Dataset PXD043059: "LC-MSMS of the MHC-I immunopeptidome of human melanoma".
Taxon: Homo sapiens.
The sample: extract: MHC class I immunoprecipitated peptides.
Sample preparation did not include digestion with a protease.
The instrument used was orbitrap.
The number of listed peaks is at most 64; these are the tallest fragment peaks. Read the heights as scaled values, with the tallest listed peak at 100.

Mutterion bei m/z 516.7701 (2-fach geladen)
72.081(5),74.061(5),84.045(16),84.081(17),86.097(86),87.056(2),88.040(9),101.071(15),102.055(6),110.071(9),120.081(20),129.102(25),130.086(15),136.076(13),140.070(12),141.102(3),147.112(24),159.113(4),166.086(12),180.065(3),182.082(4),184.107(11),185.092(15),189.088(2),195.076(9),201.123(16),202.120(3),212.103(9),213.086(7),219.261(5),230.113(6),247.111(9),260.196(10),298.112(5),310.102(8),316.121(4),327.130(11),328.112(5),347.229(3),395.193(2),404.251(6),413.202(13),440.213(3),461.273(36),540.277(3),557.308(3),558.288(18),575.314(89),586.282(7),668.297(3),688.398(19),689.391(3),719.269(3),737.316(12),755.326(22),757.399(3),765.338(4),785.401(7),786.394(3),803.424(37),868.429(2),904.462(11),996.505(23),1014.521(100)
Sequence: QTDINGGSLK
Chance of being right: 99%
Modifications: none
Chemical formula: C42H73N13O17
Calculated mass: 1031.5247 Da
Precursor error: +0.9 ppm
Share of listed intensity explained: 60%
Cleavages seen: 8 of 9
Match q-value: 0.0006
Protein: G-protein coupled receptor 143 (GPR143, P51810)
Taxon: Homo sapiens
Explained peaks: y1 at 147.11, y2 at 260.20, y3 at 347.23, y4 at 404.25, y5 at 461.27, y6 at 575.31, y7 at 688.40, y8 at 803.42, b2 at 230.11, y1-18 at 129.10, y1-17 at 130.09, y6-18 at 557.31, y6-17 at 558.29, y8-17 at 786.39, b2-18 at 212.10, b2-17 at 213.09, b3-18 at 327.13, b3-17 at 328.11, b4-18 at 440.21, b7-18 at 668.30, b8-18 at 755.33, a1 at 101.07, a2 at 202.12, SL internal at 201.12, immonium T at 74.06, immonium Q-17 at 84.05, immonium K-17 at 84.08, immonium L/I at 86.10, immonium N at 87.06, immonium D at 88.04